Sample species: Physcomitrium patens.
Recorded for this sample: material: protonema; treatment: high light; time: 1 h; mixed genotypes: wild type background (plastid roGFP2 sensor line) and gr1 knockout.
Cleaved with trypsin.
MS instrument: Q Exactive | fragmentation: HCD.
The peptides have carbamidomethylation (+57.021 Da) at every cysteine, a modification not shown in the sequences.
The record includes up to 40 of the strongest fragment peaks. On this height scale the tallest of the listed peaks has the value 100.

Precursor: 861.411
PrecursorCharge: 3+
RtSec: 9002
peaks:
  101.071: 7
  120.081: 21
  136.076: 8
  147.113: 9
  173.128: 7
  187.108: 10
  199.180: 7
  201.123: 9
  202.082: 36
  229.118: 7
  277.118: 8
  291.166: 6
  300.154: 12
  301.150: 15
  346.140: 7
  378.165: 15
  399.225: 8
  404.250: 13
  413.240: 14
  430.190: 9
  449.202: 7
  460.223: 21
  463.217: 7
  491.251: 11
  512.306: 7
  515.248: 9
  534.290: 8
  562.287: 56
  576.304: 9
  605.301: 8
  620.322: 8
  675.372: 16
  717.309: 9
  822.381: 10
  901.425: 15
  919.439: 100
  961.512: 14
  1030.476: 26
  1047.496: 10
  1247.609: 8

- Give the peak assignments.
  147.113 y1, 291.166 y3, 404.250 y4, 620.322 y6, 822.381 y8, 919.439 y9, 460.223 y9++, 1047.496 y10, 1247.609 y12, 202.082 b2, 301.150 b3, 430.190 b4, 717.309 b7, 901.425 b9, 1030.476 y10-NH3, 515.248 y10-H2O++, 173.128 int. SI-CO, 201.123 int. SI, 229.118 int. VE, 277.118 int. FE, 300.154 int. GEI, 378.165 int. TFE, 101.071 Imm-Q, 120.081 Imm-F

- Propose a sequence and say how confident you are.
  * SNVETGEIAGTFESIQPSDTDLGSK, probability 0.99

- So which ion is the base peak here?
  m/z 919.439 represents y9, namely the last 9 residues (PSDTDLGSK), charge 1+.

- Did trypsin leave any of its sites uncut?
  No missed sites.

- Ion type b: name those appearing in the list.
  b2, b3, b4, b7 and b9.